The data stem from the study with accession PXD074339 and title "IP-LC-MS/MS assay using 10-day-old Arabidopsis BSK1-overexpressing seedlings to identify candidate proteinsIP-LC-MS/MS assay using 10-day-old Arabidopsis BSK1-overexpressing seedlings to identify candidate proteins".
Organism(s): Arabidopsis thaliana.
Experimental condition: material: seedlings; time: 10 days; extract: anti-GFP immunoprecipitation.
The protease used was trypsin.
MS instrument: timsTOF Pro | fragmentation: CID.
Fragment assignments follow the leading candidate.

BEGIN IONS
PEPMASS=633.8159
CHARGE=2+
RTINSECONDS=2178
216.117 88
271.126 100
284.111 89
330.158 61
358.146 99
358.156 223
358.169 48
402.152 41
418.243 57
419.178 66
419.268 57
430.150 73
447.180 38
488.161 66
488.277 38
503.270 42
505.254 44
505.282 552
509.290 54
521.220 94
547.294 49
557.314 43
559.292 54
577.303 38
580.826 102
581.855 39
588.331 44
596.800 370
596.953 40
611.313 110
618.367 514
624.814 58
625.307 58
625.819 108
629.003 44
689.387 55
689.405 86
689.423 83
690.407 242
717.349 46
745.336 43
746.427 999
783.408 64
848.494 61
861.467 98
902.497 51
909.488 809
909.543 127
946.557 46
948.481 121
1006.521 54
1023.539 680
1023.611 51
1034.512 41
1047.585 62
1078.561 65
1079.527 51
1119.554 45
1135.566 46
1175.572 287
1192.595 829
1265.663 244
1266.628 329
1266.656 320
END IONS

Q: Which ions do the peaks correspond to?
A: 746.427 = y8+; 909.488 = y9+; 1023.539 = y10+; 505.282 = y5+; 618.367 = y6+; 358.156 = b2+; 521.220 = b3+; 216.117 = a1+; 689.405 = y7+; 330.158 = a2+; 624.814 = parent-H2O++; 625.307 = parent-NH3++; 418.243 = y4+; 1006.521 = y10-NH3+; 745.336 = b6-NH3+; 503.270 = y10-H2O++

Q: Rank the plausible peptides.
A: (cam)-WNYGALSSGVR (0.85)

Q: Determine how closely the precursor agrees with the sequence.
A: The error is +1.5 ppm, given a calculated m/z of 633.8149.

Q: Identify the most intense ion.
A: The signal at m/z 746.427 corresponds to y8+, namely the last 8 residues (GALSSGVR), charge 1+.

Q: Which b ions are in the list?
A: b2 and b3.